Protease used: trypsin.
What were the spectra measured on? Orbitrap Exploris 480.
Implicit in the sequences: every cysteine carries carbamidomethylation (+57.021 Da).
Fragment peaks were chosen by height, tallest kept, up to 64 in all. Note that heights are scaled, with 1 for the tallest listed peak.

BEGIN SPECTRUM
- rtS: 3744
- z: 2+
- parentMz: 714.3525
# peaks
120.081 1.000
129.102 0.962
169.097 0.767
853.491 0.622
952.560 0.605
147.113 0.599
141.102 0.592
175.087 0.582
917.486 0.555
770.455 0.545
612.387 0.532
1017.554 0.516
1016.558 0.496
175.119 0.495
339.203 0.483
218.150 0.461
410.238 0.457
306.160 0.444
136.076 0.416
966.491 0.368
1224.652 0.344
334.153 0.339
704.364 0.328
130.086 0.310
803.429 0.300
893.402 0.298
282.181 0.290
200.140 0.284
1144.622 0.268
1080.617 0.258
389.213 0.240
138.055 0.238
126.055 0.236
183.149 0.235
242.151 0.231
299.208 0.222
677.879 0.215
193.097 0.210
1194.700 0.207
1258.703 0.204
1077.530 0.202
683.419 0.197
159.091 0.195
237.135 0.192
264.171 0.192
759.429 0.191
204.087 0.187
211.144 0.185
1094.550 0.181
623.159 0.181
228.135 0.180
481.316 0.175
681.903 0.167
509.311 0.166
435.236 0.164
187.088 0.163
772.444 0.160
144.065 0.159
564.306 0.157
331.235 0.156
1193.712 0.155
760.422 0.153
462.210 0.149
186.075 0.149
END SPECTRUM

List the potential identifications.
FWQYVSDINQK - very high, 99%

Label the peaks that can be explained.
imm(F): 120.08
y1-H2O: 129.10
y1-NH3: 130.09
imm(Y): 136.08
y1: 147.11
imm(W): 159.09
a2: 306.16
b2: 334.15
y3: 389.21
b3: 462.21
y6: 704.36
y7: 803.43
y8: 966.49
y9-NH3: 1077.53
y9: 1094.55

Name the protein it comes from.
Apolipoprotein Eb (A0A8C4DAF8), residues 38 to 48.

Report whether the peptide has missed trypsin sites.
Zero.